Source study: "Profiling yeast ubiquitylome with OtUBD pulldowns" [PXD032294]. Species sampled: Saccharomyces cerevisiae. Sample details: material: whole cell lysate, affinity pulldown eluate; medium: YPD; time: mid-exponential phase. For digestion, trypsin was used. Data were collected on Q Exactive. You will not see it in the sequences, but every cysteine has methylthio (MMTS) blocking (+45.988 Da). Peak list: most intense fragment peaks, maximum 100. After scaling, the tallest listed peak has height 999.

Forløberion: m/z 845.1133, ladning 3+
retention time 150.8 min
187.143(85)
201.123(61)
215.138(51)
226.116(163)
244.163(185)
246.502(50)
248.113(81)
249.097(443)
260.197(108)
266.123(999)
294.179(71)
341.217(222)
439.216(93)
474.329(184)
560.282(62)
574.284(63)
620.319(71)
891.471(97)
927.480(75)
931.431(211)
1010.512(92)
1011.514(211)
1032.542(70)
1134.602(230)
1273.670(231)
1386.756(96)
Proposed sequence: HQPQYVGLSHILEDEDVVTILK (prob. 0.90)
Formula: C114H181N29O36 | Calculated monoisotopic mass: 2532.3224 Da | Matched intensity: 72% | Species: Saccharomyces cerevisiae | Measured neutral mass: 2532.318 Da | Order not fixed by the main ion series: H1-Q2, P3-S9, L12-D16, L21-K22
Identified fragments:
mz,ion
187.143,y3²⁺
201.123,internal-LS
215.138,internal-TI
226.116,internal-QP
248.113,b2-H2O
249.097,b2-NH3
260.197,y2
266.123,b2
474.329,y4
574.284,b10²⁺
931.431,b16²⁺
1010.512,b9
1134.602,y20²⁺
1273.670,y11
1386.756,y12